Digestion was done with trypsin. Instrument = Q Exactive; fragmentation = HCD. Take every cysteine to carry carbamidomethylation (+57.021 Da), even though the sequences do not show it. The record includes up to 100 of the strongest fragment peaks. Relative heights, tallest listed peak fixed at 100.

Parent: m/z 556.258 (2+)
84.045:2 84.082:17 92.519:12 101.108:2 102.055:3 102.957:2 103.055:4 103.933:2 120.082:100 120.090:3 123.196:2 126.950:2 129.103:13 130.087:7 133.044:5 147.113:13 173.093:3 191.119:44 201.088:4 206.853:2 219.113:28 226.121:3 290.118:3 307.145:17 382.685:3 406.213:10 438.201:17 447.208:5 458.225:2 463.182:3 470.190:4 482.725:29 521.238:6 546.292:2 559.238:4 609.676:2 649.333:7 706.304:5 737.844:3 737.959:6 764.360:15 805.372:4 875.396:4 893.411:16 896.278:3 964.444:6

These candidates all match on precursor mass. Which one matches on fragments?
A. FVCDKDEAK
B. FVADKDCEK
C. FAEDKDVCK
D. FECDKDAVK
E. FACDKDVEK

FAEDKDVCK, listed as C. Matching the b and y ions to the spectrum gives 3 for A, 3 for B, 15 for C, 3 for D and 6 for E.

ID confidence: 99%
Interpreted peaks: 84.045 is E-H2O immonium; 84.082 is K-NH3 immonium; 101.108 is K immonium; 102.055 is E immonium; 120.082 is F immonium; 129.103 is y1-H2O; 130.087 is y1-NH3; 133.044 is C(cam) immonium; 147.113 is y1; 173.093 is AE-CO internal; 191.119 is a2; 201.088 is AE internal; 219.113 is b2; 290.118 is y2-NH3; 307.145 is y2; 382.685 is y6²⁺; 406.213 is y3; 438.201 is y7-H2O²⁺; 447.208 is y7²⁺; 458.225 is DKDV internal; 463.182 is b4; 482.725 is y8²⁺; 521.238 is y4; 649.333 is y5; 706.304 is b6; 764.360 is y6; 805.372 is b7; 875.396 is y7-H2O; 893.411 is y7; 964.444 is y8